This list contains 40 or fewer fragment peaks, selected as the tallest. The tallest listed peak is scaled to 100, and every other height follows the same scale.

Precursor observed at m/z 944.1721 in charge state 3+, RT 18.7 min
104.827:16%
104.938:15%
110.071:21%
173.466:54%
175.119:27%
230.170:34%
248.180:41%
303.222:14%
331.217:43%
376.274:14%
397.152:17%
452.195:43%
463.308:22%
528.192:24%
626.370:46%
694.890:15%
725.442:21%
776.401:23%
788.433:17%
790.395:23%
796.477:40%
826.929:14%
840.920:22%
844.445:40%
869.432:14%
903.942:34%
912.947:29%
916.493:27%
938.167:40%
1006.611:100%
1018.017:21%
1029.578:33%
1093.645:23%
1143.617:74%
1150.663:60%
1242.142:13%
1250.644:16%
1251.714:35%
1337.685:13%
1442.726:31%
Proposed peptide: (+229.16)-TPTTGTQLNPSDHTGSPIAVYSK(+229.16) (confidence 0.99)
Modifications: a TMT 6/10/11-plex tag on the N-terminus and a TMT 6/10/11-plex tag on K23
Elemental formula: C118[13C]8H202N30[15N]2O41
Calculated monoisotopic mass: 2829.4914 Da
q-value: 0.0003
Order taken from the database: P2-T6, P10-D12, P17-I18
Labelled peaks: 110.071 imm H | 230.170 cleaved tag | 303.222 a1 | 331.217 b1 | 376.274 y1 | 463.308 y2 | 626.370 y3 | 694.890 y11²⁺ | 725.442 y4 | 788.433 b6 | 790.395 b13²⁺ | 796.477 y5 | 840.920 b14²⁺ | 844.445 y14²⁺ | 869.432 b15²⁺ | 903.942 b16-H2O²⁺ | 912.947 b16²⁺ | 916.493 b7 | 938.167 p-H2O³⁺ | 1006.611 y7 | 1018.017 b18²⁺ | 1029.578 b8 | 1093.645 y8 | 1143.617 b9 | 1150.663 y9 | 1242.142 y22-NH3²⁺ | 1250.644 y22²⁺ | 1251.714 y10 | 1442.726 b12

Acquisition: Source species: Thermochaetoides thermophila. Sample details: strain: CGMCC 3.17990; material: mycelium; medium: CCM medium; time: 3 days growth; temperature: 30, 50 and 55 °C mixed in one TMT set; fraction: 18. The protein sample was treated with trypsin for digestion. Mass spectrometer Q Exactive Plus, fragmentation HCD.